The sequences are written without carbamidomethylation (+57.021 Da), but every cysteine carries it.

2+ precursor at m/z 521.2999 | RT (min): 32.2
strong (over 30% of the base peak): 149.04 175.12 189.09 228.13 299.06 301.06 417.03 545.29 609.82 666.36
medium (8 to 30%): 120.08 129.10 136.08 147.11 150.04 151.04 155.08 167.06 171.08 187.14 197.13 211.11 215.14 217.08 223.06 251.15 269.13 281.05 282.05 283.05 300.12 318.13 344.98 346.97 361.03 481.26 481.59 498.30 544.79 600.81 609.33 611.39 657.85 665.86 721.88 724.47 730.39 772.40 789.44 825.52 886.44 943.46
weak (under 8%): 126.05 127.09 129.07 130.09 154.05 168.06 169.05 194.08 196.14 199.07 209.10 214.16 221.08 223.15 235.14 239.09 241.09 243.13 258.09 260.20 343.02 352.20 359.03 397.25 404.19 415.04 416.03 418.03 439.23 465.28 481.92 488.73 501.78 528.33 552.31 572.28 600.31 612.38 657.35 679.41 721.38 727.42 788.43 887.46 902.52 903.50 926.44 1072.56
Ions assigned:
189.09 → a2
217.08 → b2
825.52 → y7
611.39 → y5
129.10 → y1-H2O
724.47 → y6
498.30 → y4
147.11 → y1
318.13 → b3
300.12 → b3-H2O
130.09 → y1-NH3
397.25 → y3
260.20 → y2
199.07 → b2-H2O
Interpretation: SETLLTHLK [fairly high, 90%]
Elemental formula: C46H80N12O15 | Monoisotopic mass: 1040.5866 Da | Matched intensity: 16% | Bonds covered: 7 of 8 | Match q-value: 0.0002 | Taxon: Dicentrarchus labrax | Precursor neutral mass: 1040.585 Da

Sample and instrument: Taxon: Dicentrarchus labrax. Experimental condition: material: blood serum. Protein digestion was performed with trypsin. Analysis was carried out on Orbitrap Exploris 480.